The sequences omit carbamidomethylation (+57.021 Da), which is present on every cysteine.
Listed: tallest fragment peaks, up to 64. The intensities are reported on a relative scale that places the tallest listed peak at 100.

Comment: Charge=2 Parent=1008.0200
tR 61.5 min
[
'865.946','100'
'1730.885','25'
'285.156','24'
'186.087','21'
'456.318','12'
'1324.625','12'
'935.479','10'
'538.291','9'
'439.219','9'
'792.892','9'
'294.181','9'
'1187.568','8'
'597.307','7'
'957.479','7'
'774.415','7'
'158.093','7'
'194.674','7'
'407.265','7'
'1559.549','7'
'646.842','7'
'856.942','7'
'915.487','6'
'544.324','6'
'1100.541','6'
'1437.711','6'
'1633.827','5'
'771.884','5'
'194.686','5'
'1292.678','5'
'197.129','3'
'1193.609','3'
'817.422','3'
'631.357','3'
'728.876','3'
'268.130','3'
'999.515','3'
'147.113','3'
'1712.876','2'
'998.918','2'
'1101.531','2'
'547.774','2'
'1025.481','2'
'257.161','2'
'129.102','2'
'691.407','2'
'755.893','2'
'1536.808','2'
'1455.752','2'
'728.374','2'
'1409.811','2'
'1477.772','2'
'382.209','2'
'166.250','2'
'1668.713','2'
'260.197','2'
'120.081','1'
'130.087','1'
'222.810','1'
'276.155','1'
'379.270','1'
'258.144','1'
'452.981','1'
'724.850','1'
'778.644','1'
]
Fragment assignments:
y15++ 865.946
y15 1730.885
b3 285.156
b2 186.087
y11 1324.625
y4 538.291
y3 439.219
internal-VPP 294.181
y10 1187.568
y6 774.415
a2 158.093
internal-PPVI 407.265
y15-H2O++ 856.942
internal-PPVIH 544.324
y9 1100.541
y12 1437.711
y14 1633.827
internal-VP 197.129
y14++ 817.422
internal-PPVIHS 631.357
b3-NH3 268.130
precursor-NH3++ 999.515
y1 147.113
y15-H2O 1712.876
a3 257.161
y1-H2O 129.102
b7 691.407
b4 382.209
y1-NH3 130.087
y2 276.155
y2-H2O 258.144
Candidates:
1. NAVPPVIHSPNDHVVYEK (prob. 0.99)
Modifications: none | Mass error: -0.9 ppm | From protein: Interleukin-1 receptor accessory protein (IL1RAP, Q9NPH3) | Taxon: Homo sapiens | Precursor neutral mass: 2014.025 Da

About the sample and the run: organism=Homo sapiens. Sample conditions: extract: depleted plasma, basic reversed-phase peptide fraction; fraction: 6. The enzyme used for digestion was trypsin. Peptide fragmentation: HCD.